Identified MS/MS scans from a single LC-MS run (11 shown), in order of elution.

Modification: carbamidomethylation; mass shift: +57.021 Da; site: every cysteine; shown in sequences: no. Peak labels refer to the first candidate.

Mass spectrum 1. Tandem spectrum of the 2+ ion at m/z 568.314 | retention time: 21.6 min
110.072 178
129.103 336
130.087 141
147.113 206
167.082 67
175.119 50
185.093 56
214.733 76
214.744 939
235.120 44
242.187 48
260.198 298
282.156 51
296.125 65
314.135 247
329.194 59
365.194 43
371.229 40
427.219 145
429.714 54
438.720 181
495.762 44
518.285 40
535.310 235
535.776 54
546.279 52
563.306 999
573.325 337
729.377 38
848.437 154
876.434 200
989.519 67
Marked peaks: 147.113 -> y1; 260.198 -> y2; 573.325 -> y5; 329.194 -> b3; 563.306 -> b5; 282.156 -> b5^2; 876.434 -> b8; 438.720 -> b8^2; 989.519 -> b9; 129.103 -> y1-H2O; 130.087 -> y1-NH3; 242.187 -> y2-H2O; 371.229 -> y3-H2O; 546.279 -> b5-NH3; 729.377 -> b7-H2O; 365.194 -> b7-H2O^2; 429.714 -> b8-H2O^2; 535.310 -> a5; 848.437 -> a8; 167.082 -> int PS-H2O; 185.093 -> int PS; 235.120 -> int PH; 296.125 -> int PSE-H2O; 314.135 -> int PSE; 427.219 -> int PSEL; 110.072 -> H immonium
Potential peptides:
1. RATPHPSELK | strong, 90%
Backbone bonds with an ion: 4 of 9 | Residues the ladder does not order: R1-T3, P4-H5, P6-E8

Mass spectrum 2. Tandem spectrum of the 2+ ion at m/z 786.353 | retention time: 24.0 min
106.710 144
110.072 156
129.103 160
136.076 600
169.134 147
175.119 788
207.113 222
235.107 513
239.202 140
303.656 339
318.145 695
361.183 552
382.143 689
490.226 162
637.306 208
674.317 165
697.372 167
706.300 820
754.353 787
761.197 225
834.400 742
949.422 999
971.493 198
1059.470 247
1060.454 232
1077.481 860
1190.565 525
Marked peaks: 175.119 -> y1; 361.183 -> y3; 490.226 -> y4; 706.300 -> y6; 834.400 -> y7; 949.422 -> y8; 1077.481 -> y9; 1190.565 -> y10; 235.107 -> b2; 382.143 -> b3; 1059.470 -> y9-H2O; 1060.454 -> y9-NH3; 318.145 -> b3-CH4SO; 674.317 -> b6-CH4SO; 207.113 -> a2; 754.353 -> parent-CH4SO^2; 136.076 -> Y immonium
Potential peptides:
1. YAM[Oxidation]LQDKSEEGER | very strong, 99%
Backbone bonds with an ion: 9 of 12 | Source protein: Death domain-associated protein 6 (DAXX, Q9UER7) | Residues the ladder does not order: Y1-A2, S8-E9, G11-E12

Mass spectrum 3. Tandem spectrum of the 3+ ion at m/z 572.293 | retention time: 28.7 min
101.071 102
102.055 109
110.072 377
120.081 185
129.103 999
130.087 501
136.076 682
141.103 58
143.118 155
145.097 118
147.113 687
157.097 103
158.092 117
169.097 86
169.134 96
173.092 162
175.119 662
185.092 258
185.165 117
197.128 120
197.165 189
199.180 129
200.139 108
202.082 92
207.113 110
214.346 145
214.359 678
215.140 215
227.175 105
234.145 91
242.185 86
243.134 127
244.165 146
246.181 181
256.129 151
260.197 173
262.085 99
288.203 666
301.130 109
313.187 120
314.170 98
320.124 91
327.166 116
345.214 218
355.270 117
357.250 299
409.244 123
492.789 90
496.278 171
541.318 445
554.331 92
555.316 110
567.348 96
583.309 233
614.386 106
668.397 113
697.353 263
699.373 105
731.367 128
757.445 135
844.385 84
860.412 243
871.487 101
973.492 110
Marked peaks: 147.113 -> y1; 246.181 -> y2; 409.244 -> y3; 496.278 -> y4; 583.309 -> y5; 697.353 -> y6; 844.385 -> y7; 242.185 -> b2; 355.270 -> b3; 757.445 -> b7; 871.487 -> b8; 129.103 -> y1-H2O; 130.087 -> y1-NH3; 169.134 -> b3-H2O^2; 234.145 -> b4-NH3^2; 567.348 -> b5-H2O; 668.397 -> b6-H2O; 102.055 -> E immonium; 136.076 -> Y immonium
Potential peptides:
1. KLIETTANM[Oxidation]NSSYVK | very strong, 99%
Backbone bonds with an ion: 10 of 14 | Source protein: Transcriptional regulator ATRX (ATRX, P46100) | Residues the ladder does not order: K1-L2, E4-A7

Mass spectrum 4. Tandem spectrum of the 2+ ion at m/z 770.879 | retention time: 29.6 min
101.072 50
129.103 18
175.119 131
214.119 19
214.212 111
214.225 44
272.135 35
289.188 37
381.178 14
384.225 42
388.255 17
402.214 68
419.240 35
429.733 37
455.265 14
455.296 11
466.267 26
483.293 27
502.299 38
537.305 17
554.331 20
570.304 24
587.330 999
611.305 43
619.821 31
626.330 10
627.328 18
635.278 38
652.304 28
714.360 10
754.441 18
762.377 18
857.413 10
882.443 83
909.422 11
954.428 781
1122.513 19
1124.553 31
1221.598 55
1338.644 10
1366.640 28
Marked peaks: 175.119 -> y1; 419.240 -> y3; 587.330 -> y5; 429.733 -> y7^2; 619.821 -> y11^2; 954.428 -> b9; 1122.513 -> b11; 1366.640 -> b13; 402.214 -> y3-NH3; 570.304 -> y5-NH3; 1124.553 -> y10-NH3; 1221.598 -> y11-NH3; 611.305 -> y11-NH3^2; 1338.644 -> a13; 272.135 -> int DR; 381.178 -> int PPAD; 652.304 -> int PPADRD; 101.072 -> Q immonium
Potential peptides:
1. SSQPPADRDPAPFR | strong, 90%
Backbone bonds with an ion: 5 of 13 | Source protein: Cleavage and polyadenylation specificity factor subunit 1 (CPSF1, Q10570) | Residues the ladder does not order: S1-Q3, P4-D7, R8-D9, P10-A11, P12-F13

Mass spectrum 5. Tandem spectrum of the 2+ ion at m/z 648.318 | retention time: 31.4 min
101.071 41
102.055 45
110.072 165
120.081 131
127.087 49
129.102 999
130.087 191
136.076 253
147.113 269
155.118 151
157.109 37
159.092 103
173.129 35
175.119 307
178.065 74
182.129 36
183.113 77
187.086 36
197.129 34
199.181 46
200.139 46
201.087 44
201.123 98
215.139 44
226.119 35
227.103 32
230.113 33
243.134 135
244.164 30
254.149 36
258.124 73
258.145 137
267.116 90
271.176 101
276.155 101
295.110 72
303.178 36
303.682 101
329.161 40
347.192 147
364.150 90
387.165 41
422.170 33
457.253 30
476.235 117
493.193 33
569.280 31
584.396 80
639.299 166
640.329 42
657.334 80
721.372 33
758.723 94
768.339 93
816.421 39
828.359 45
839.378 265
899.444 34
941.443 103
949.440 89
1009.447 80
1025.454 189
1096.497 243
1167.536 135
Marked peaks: 147.113 -> y1; 276.155 -> y2; 347.192 -> y3; 476.235 -> y4; 639.299 -> y5; 768.339 -> y6; 839.378 -> y7; 1025.454 -> y8; 1096.497 -> y9; 1167.536 -> y10; 200.139 -> b2; 271.176 -> b3; 457.253 -> b4; 657.334 -> b6; 949.440 -> b8; 129.102 -> y1-H2O; 130.087 -> y1-NH3; 258.145 -> y2-H2O; 182.129 -> b2-H2O; 183.113 -> b2-NH3; 254.149 -> b3-NH3; 201.087 -> int AE; 258.124 -> int AW; 329.161 -> int AAW; 364.150 -> int AEY; 387.165 -> int WAE; 493.193 -> int AEYE; 102.055 -> E immonium; 136.076 -> Y immonium; 159.092 -> W immonium
Potential peptides:
1. KAAWAEYEAEK | very strong, 99%
Backbone bonds with an ion: 10 of 10 | Residues the ladder does not order: none

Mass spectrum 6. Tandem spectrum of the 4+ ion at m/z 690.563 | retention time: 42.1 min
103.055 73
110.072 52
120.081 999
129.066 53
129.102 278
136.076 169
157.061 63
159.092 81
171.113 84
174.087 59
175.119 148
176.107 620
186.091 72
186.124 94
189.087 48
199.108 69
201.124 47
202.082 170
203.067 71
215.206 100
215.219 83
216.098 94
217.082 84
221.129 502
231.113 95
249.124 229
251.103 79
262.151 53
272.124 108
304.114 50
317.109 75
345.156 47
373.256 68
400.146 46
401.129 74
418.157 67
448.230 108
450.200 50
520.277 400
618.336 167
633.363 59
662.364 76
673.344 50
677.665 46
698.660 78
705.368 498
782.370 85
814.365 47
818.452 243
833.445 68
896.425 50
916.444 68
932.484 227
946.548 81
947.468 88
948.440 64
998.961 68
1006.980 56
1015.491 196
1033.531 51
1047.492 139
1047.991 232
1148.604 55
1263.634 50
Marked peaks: 175.119 -> y1; 262.151 -> y2; 448.230 -> y3; 618.336 -> y5; 705.368 -> y6; 818.452 -> y7; 946.548 -> y8; 1148.604 -> y10; 1263.634 -> y11; 948.440 -> y16^2; 998.961 -> y17^2; 1047.492 -> y18^2; 698.660 -> y18^3; 249.124 -> b2; 450.200 -> b4; 916.444 -> y16-CH4SO^2; 1015.491 -> y18-CH4SO^2; 231.113 -> b2-H2O; 345.156 -> b3-H2O; 221.129 -> a2; 171.113 -> int GL; 174.087 -> int NS-CO; 189.087 -> int TS; 199.108 -> int TP; 201.124 -> int LS; 202.082 -> int NS; 203.067 -> int SD; 216.098 -> int TN; 217.082 -> int DT; 304.114 -> int SDT; 317.109 -> int NSD; 418.157 -> int TNSD; 110.072 -> H immonium; 120.081 -> F immonium; 159.092 -> W immonium; 1047.991 -> y18^2 isotope
Potential peptides:
1. FTNSDTPTSFNHM[Oxidation]DSDKLSGLWSR | very strong, 99%
Backbone bonds with an ion: 14 of 23 | Source protein: Torsin-1A-interacting protein 2 (TOR1AIP2, Q8NFQ8) | Residues the ladder does not order: F1-T2, N3-S4, D5-T6, S9-M13, S15-D16, G20-L21

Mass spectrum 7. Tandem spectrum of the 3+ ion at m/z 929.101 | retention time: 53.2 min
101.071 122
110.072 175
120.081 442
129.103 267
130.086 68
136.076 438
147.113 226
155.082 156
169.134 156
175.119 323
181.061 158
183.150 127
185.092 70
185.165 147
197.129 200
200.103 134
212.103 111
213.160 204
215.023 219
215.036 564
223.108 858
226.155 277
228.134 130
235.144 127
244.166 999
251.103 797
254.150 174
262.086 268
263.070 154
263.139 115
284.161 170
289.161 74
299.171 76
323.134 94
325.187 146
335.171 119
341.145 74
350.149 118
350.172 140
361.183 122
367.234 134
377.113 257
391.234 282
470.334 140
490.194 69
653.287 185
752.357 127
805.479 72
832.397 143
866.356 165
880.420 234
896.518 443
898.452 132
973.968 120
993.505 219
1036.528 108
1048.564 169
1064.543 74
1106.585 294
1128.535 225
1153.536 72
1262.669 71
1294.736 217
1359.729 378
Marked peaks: 147.113 -> y1; 244.166 -> y2; 391.234 -> y3; 805.479 -> y7; 832.397 -> y14^2; 973.968 -> y17^2; 251.103 -> b2; 350.172 -> b3; 129.103 -> y1-H2O; 130.086 -> y1-NH3; 226.155 -> y2-H2O; 223.108 -> a2; 284.161 -> int SPV; 377.113 -> int NM[Oxidation]D; 490.194 -> int NM[Oxidation]DL; 110.072 -> H immonium; 120.081 -> F immonium; 136.076 -> Y immonium
Potential peptides:
1. SYVNM[Oxidation]DLSPVVECM[Oxidation]DHALTSLFPK | strong, 90%
Backbone bonds with an ion: 8 of 23 | Source protein: Dehydrogenase/reductase SDR family member 9 (DHRS9, Q9BPW9) | Residues the ladder does not order: S1-Y2, N4-L7, S8-V10, V11-A17, L18-L21

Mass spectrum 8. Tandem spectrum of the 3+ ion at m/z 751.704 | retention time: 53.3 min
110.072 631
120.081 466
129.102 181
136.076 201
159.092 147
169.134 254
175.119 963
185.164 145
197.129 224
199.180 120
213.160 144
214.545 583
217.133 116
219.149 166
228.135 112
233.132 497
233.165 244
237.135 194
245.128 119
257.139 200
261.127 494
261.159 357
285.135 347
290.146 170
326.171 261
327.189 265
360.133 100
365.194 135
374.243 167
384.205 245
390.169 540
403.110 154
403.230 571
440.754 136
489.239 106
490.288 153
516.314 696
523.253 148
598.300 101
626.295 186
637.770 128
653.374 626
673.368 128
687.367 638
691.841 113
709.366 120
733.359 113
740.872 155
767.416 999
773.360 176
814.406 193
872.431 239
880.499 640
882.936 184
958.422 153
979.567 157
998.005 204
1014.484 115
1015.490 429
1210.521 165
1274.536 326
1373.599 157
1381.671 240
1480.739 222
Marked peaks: 175.119 -> y1; 290.146 -> y2; 403.230 -> y3; 516.314 -> y4; 653.374 -> y5; 327.189 -> y5^2; 767.416 -> y6; 880.499 -> y7; 440.754 -> y7^2; 979.567 -> y8; 490.288 -> y8^2; 1381.671 -> y12; 1480.739 -> y13; 740.872 -> y13^2; 814.406 -> y14^2; 882.936 -> y15^2; 261.127 -> b2; 390.169 -> b3; 489.239 -> b4; 626.295 -> b5; 773.360 -> b6; 872.431 -> b7; 1274.536 -> b11; 637.770 -> b11^2; 1373.599 -> b12; 197.129 -> b2-CH4SO; 326.171 -> b3-CH4SO; 709.366 -> b6-CH4SO; 233.132 -> a2; 598.300 -> a5; 185.164 -> int VL-CO; 213.160 -> int VL; 228.135 -> int LN; 237.135 -> int VH; 257.139 -> int HF-CO; 285.135 -> int HF; 365.194 -> int LNH; 384.205 -> int VHF; 403.110 -> int GDDD; 110.072 -> H immonium; 120.081 -> F immonium
Potential peptides:
1. M[Oxidation]LEVHFVGDDDVLNHILDR | very strong, 99%
Backbone bonds with an ion: 14 of 18 | Source protein: Origin recognition complex subunit 2 (ORC2, Q13416) | Residues the ladder does not order: M1-L2, G8-D11

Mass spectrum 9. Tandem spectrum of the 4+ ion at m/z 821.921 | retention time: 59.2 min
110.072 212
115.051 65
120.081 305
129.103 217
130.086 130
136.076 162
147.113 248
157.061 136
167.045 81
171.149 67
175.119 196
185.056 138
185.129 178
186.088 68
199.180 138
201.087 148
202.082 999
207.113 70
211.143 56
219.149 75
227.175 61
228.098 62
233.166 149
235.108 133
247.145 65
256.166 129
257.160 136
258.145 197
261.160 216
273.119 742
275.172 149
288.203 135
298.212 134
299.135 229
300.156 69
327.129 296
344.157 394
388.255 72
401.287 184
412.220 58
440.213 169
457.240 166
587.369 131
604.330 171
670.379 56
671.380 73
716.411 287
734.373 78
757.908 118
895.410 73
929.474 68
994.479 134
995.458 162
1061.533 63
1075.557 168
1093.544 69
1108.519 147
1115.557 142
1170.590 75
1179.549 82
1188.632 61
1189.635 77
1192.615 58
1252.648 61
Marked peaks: 147.113 -> y1; 275.172 -> y2; 388.255 -> y3; 604.330 -> y5; 1108.519 -> y9; 1179.549 -> y10; 1061.533 -> y18^2; 1170.590 -> y20^2; 202.082 -> b2; 273.119 -> b3; 344.157 -> b4; 457.240 -> b5; 129.103 -> y1-H2O; 130.086 -> y1-NH3; 257.160 -> y2-H2O; 258.145 -> y2-NH3; 1115.557 -> y10-CH4SO; 185.056 -> b2-NH3; 327.129 -> b4-NH3; 440.213 -> b5-NH3; 185.129 -> int AL; 186.088 -> int NA; 199.180 -> int LL-CO; 201.087 -> int EA; 211.143 -> int PI; 219.149 -> int FV-CO; 227.175 -> int LL; 233.166 -> int LF-CO; 247.145 -> int FV; 256.166 -> int AAL; 261.160 -> int LF; 298.212 -> int ALL; 300.156 -> int VEA; 110.072 -> H immonium; 120.081 -> F immonium
Potential peptides:
1. SNAALLFVEAFPIRDPNLHAIEM[Oxidation]DSEIQK | strong, 90%
Backbone bonds with an ion: 12 of 28 | Source protein: Condensin-2 complex subunit G2 (NCAPG2, Q86XI2) | Residues the ladder does not order: S1-N2, L6-E9, A10-F11, P12-H19, I21-D24, S25-E26

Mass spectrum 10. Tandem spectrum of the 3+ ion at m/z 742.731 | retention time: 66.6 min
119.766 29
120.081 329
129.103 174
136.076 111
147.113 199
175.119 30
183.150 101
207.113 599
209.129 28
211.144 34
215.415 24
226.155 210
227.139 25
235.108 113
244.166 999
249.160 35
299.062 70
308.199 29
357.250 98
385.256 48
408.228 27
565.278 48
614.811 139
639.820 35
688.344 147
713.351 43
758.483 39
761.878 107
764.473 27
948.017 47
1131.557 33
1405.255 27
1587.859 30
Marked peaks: 147.113 -> y1; 244.166 -> y2; 357.250 -> y3; 764.473 -> y6; 948.017 -> y16^2; 235.108 -> b2; 129.103 -> y1-H2O; 226.155 -> y2-H2O; 227.139 -> y2-NH3; 207.113 -> a2; 183.150 -> int PL-CO; 211.144 -> int PL; 308.199 -> int PPL; 408.228 -> int FFL; 120.081 -> F immonium
Potential peptides:
1. SFPPLADRFM[Oxidation]NAVFFLLPK | strong, 90%
Backbone bonds with an ion: 6 of 18 | Source protein: DNA-dependent protein kinase catalytic subunit (PRKDC, P78527) | Residues the ladder does not order: S1-F2, P4-V13, F14-L16

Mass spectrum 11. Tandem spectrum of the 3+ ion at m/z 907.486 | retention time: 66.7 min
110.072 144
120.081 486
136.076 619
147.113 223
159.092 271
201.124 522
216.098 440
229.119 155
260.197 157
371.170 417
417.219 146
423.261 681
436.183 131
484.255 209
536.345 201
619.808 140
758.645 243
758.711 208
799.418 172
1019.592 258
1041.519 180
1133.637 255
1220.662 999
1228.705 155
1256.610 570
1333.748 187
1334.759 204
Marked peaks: 147.113 -> y1; 260.197 -> y2; 423.261 -> y3; 536.345 -> y4; 1019.592 -> y8; 1133.637 -> y9; 1220.662 -> y10; 1333.748 -> y11; 216.098 -> b2; 436.183 -> b4; 799.418 -> b7; 1256.610 -> b12-H2O; 201.124 -> int SI; 371.170 -> int PSW; 484.255 -> int LPSW; 110.072 -> H immonium; 136.076 -> Y immonium; 159.092 -> W immonium; 1334.759 -> y11 isotope
Potential peptides:
1. TNGYLIHALM[Oxidation]GSIISNLPSWIYLK | strong, 90%
Backbone bonds with an ion: 11 of 23 | Source protein: Very-long-chain 3-oxoacyl-CoA reductase (HSD17B12, Q53GQ0) | Residues the ladder does not order: T1-N2, G3-Y4, L5-H7, A8-I13, L17-W20

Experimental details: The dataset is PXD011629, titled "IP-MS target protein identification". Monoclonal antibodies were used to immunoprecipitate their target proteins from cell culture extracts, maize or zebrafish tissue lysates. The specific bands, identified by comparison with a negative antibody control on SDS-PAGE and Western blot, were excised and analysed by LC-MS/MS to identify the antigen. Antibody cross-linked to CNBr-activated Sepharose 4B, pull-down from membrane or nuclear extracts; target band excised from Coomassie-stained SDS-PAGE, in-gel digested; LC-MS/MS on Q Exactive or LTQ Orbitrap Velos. Conditions of this sample: material: SDS-PAGE gel band of immunoprecipitate; treatment: immunoprecipitation with monoclonal antibody; extract: antibody pull-down, in-gel digest. Protease used: trypsin. The peptide ions were fragmented by HCD.